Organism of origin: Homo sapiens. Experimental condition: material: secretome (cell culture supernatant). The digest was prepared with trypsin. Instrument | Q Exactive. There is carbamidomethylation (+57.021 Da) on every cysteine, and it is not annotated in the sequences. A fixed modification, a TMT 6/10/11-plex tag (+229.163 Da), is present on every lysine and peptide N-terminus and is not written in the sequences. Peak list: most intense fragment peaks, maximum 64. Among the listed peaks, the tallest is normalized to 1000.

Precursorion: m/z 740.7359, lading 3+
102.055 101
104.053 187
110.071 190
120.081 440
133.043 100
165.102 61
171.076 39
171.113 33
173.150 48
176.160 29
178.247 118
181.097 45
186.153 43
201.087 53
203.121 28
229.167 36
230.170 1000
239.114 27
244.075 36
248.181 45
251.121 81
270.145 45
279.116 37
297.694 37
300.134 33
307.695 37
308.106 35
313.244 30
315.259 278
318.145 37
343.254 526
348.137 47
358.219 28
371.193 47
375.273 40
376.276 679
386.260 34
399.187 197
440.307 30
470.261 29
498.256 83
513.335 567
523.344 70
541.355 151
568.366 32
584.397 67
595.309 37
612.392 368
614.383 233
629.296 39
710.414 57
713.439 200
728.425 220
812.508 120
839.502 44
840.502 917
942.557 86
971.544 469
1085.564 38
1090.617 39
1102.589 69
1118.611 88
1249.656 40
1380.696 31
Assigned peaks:
mz,ion
230.170,cleaved tag
840.502,b6
376.276,y1
513.335,y2
343.254,b1
971.544,b7
120.081,F immonium
612.392,b4
315.259,a1
614.383,y3
728.425,y4
399.187,int(PTAE)
110.071,H immonium
104.053,M immonium
541.355,b3
812.508,a6
102.055,E immonium
133.043,C(cam) immonium
1118.611,b8
942.557,y6
498.256,int(PTAEV)
251.121,int(MF-CO)
523.344,b3-H2O
1102.589,y7
584.397,a4
710.414,y4-H2O
201.087,int(AE)
270.145,int(PTA)
1249.656,y8
1090.617,a8
629.296,int(PTAEVM)
1085.564,y7-NH3
307.695,y3++
279.116,int(MF)
308.106,int(FC)
1380.696,y9
440.307,b2
239.114,int(TH)
Peptide matches:
#1 LPTAEVMFCTLNTHK (prob. 99%)
Error: +0.5 ppm
Share of listed intensity explained: 86%
Backbone bonds with an ion: 12 of 14
Protein match: PDZ domain-containing protein GIPC1 (GIPC1, O14908)
Location: 92-106
Species: Homo sapiens
Precursor neutral mass: 2219.186 Da